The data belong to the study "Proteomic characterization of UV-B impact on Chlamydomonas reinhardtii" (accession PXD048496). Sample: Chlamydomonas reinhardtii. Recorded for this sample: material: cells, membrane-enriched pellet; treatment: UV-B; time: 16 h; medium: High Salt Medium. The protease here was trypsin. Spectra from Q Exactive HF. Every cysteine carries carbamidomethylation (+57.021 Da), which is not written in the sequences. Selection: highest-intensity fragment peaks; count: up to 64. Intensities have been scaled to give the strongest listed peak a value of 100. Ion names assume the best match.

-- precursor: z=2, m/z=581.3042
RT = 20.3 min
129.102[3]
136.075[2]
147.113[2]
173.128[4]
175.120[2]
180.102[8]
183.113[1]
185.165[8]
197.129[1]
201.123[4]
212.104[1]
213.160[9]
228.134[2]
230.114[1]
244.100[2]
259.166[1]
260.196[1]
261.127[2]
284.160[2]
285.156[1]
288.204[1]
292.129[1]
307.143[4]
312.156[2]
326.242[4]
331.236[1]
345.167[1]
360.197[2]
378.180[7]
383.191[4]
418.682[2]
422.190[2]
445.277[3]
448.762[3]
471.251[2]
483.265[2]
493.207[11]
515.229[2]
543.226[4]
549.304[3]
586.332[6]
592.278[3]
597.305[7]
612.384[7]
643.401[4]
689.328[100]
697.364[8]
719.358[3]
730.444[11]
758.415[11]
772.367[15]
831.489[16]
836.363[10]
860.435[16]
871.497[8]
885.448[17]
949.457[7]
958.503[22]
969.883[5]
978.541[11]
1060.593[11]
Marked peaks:
* 147.113 = y1
* 307.143 = y2
* 378.180 = y3
* 493.207 = y4
* 592.278 = y5
* 689.328 = y6
* 345.167 = y6++
* 836.363 = y7
* 418.682 = y7++
* 213.160 = b2
* 326.242 = b3
* 129.102 = y1-H2O
* 772.367 = y7-CH4SO
* 885.448 = y8-CH4SO
* 185.165 = a2
* 549.304 = prec-CH4SO++
* 197.129 = int PV
* 261.127 = int LM[+15.9949]
* 312.156 = int PVD
* 360.197 = int VLM[+15.9949]
* 383.191 = int PVDA
* 543.226 = int PVDAC
Call: IVLM[+15.9949]PVDACK
Chance of being right: 99%
Modified residues: oxidation on M4 | Monoisotopic mass: 1160.5934 Da | Matched intensity: 51% | Bond coverage: 8 of 9 | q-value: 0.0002 | Protein: Uncharacterized protein (CHLRE_11g467535v5, A8JF47) | Location: 228-237 | Species: Chlamydomonas reinhardtii
Probable co-eluting peptide: VGATTSVVNAIK [z=2] - b3 228.134, y2 260.196, y3 331.236, y4 445.277, y7 730.444, y8 831.489, y11 1060.593